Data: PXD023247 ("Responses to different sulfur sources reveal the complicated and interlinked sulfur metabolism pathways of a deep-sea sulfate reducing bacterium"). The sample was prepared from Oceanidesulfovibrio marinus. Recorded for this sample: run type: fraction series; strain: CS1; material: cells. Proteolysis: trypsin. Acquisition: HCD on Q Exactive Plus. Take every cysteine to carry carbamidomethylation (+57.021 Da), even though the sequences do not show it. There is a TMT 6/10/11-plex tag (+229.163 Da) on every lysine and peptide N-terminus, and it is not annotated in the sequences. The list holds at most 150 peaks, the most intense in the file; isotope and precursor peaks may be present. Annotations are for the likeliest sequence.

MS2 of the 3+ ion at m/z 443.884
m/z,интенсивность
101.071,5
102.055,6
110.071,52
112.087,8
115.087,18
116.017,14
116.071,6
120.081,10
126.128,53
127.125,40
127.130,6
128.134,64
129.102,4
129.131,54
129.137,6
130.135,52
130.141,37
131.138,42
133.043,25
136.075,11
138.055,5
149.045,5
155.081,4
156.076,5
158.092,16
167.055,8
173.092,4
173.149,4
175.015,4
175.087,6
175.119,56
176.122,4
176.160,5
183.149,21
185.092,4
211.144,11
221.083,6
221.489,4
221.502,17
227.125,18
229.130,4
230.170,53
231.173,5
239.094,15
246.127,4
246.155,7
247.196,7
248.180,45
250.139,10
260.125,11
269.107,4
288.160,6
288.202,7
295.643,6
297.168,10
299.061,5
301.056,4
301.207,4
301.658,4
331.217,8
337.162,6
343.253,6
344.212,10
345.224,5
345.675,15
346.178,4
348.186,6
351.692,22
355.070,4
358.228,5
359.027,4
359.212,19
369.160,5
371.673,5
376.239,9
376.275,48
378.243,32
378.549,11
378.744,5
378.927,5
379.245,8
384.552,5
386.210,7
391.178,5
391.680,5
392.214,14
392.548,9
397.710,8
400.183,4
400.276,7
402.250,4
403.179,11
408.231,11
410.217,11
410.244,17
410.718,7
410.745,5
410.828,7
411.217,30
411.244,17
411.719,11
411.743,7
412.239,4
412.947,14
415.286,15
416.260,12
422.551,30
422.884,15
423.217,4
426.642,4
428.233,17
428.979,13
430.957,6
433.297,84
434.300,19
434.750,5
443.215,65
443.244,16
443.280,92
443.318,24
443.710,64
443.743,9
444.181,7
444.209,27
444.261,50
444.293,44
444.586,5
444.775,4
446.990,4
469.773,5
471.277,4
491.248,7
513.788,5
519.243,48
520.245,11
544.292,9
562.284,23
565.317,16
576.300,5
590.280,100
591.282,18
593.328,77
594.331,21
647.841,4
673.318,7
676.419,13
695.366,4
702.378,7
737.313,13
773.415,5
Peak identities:
- 376.28: y1
- 433.30: y2
- 593.33: y3
- 297.17: y3 2+
- 359.21: b1
- 519.24: b2
- 590.28: b3
- 737.31: b4
- 415.29: y2-H2O
- 576.30: y3-NH3
- 673.32: b4-CH4SO
- 331.22: a1
- 491.25: a2
- 562.28: a3
- 422.55: precursor-CH4SO 3+
- 102.06: immonium E
- 133.04: immonium C(cam)
- 230.17: cleaved tag
- 126.13: reporter
- 127.13: reporter
- 127.13: reporter
- 128.13: reporter
- 129.13: reporter
- 129.14: reporter
- 130.14: reporter
- 130.14: reporter
- 131.14: reporter
- 231.17: cleaved tag isotope
- 422.88: precursor-CH4SO 3+ isotope
- 423.22: precursor-CH4SO 3+ 2nd isotope
- 434.30: y2 isotope
- 520.25: b2 isotope
- 591.28: b3 isotope
- 594.33: y3 isotope
Matches:
* ECAM[Oxidation]CGK	99%
Modifications: oxidation on M4 | Chemical formula: C47[13C]8H94N12[15N]2O17S3 | Theoretical neutral mass: 1328.6293 Da